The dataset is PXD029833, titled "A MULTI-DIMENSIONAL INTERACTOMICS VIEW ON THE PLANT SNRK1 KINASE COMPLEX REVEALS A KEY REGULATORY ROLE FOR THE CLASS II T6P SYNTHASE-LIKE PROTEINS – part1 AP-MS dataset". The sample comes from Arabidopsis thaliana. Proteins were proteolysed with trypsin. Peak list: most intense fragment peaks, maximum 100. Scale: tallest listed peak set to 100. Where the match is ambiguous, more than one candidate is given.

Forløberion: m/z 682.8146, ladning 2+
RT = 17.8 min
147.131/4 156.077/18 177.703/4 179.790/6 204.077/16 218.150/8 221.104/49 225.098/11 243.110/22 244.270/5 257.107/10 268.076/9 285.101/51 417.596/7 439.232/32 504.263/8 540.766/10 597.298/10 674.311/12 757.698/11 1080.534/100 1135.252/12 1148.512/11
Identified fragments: y11 at 1080.534 | b2 at 285.101 | b2-CH4SO at 221.104 | y4 at 439.232 | y2 at 243.110 | y1 at 156.077 | precursor-NH3^2 at 674.311 | y2-H2O at 225.098 | a2 at 257.107 | y6 at 597.298 | y11^2 at 540.766
First choice: M(ox)HPAESVASPVSH
Probability: 85%
Alternatives: none of these, probability 15%
Cleavages seen: 5 of 12
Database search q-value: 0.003
Neutral mass: 1363.615 Da